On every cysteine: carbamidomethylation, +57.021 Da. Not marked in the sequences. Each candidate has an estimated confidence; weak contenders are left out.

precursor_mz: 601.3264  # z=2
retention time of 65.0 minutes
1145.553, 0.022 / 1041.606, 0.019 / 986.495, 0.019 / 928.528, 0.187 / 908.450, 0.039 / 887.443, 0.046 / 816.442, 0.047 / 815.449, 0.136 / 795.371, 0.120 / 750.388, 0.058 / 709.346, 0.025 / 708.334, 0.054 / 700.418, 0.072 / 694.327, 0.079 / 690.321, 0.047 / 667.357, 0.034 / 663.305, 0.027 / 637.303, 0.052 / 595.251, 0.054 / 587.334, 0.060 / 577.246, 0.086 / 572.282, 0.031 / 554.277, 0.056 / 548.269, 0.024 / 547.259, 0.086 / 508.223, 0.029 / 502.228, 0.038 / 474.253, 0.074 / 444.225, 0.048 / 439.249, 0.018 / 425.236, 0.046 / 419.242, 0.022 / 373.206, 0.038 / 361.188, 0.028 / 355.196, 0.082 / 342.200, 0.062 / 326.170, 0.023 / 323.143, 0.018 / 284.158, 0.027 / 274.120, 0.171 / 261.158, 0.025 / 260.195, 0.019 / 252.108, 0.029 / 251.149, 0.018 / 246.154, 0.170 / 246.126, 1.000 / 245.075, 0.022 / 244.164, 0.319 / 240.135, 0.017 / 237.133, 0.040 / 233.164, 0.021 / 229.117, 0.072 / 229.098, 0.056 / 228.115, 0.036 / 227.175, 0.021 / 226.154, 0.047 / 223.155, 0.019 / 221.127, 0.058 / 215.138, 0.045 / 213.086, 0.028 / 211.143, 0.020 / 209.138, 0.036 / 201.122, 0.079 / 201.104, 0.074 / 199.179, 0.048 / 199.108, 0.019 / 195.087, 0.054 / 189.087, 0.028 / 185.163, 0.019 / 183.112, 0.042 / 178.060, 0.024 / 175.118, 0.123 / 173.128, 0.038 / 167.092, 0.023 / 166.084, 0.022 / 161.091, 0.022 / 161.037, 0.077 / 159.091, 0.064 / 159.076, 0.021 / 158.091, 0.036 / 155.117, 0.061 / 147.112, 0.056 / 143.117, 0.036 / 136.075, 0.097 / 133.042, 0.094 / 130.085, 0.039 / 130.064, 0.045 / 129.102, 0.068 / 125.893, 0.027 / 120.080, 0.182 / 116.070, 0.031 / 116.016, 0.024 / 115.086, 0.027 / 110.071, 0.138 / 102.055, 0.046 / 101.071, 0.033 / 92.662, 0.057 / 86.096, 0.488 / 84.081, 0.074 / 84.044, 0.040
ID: CIIDILTEPK, probability 99%
Chemical formula: C53H92N12O17S | Calculated mass: 1200.6424 Da | Error: -3.5 ppm | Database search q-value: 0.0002 | Source protein: Furin (FURIN, P09958) | Protein's organism: Homo sapiens | Precursor neutral mass: 1200.638 Da | Residues whose order the peaks leave open: none
Marked peaks: imm(E-H2O) = 84.044 | imm(K-NH3) = 84.081 | imm(L/I) = 86.096 | imm(E) = 102.055 | y1-H2O = 129.102 | y1-NH3 = 130.085 | a1 = 133.042 | y1 = 147.112 | II-CO internal = 199.179 | ID-CO internal = 201.122 | LT internal = 215.138 | y2-H2O = 226.154 | II internal = 227.175 | ID internal = 229.117 | y2 = 244.164 | a2 = 246.126 | b2 = 274.120 | y6-NH3²⁺ = 342.200 | y3-H2O = 355.196 | y3 = 373.206 | y4 = 474.253 | b4 = 502.228 | y5 = 587.334 | y6 = 700.418 | y7 = 815.449 | y8 = 928.528 | y9 = 1041.606

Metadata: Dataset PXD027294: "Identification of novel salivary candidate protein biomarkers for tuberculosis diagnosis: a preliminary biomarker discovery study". Taxon: Homo sapiens. Experimental condition: material: saliva. Digestion protease: trypsin. Spectra were acquired by HCD fragmentation; the instrument was Q Exactive.